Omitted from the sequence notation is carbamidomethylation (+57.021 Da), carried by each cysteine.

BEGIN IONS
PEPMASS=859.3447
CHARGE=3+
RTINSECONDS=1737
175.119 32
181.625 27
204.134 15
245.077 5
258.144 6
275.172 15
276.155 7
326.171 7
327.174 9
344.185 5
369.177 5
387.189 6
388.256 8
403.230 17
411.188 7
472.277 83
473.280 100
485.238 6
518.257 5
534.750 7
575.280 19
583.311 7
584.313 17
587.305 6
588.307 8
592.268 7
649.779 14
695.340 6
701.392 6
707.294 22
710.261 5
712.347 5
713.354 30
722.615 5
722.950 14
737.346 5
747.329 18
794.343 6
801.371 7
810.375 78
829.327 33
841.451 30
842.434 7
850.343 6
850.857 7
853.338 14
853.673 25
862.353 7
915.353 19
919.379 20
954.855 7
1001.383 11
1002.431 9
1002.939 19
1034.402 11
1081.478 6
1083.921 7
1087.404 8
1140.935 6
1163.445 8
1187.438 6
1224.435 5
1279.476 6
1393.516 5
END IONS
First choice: [Gln->pyro-Glu]-QALDEKERDDDDEDGDGDGDGAAGK - very strong
Error: +2.2 ppm; Intensity explained: 36%; Bond coverage: 16 of 24; Protein: Methionine aminopeptidase 2 (Metap2, G3HBJ9); Order not shown by the fragments: Q1-L3, E5-K6, E7-D9, G17-D18, G21-A22, G24-K25
Fragment matches:
y2	204.134
y3	275.172
y5	403.230
y6	518.257
y7	575.280
y9	747.329
y10	862.353
y11	919.379
y12	1034.402
y13	1163.445
y15	1393.516
y19^2+	954.855
y22^2+	1140.935
b4	411.188
b9^2+	534.750
b10^2+	592.268
b11^2+	649.779
b12^2+	707.294
b14^2+	829.327
b16^2+	915.353
b18^2+	1001.383
b20^2+	1087.404
y3-NH3	258.144
parent-H2O^3+	853.338
parent-NH3^3+	853.673
internal EKE-H2O	369.177
internal EKE	387.189

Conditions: Taxonomy: Cricetulus griseus. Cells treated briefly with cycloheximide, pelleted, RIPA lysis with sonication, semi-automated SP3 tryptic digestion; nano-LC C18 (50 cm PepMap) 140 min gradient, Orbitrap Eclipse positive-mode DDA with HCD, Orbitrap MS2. The sample was digested using trypsin. Spectra from Orbitrap Eclipse, fragmentation method HCD.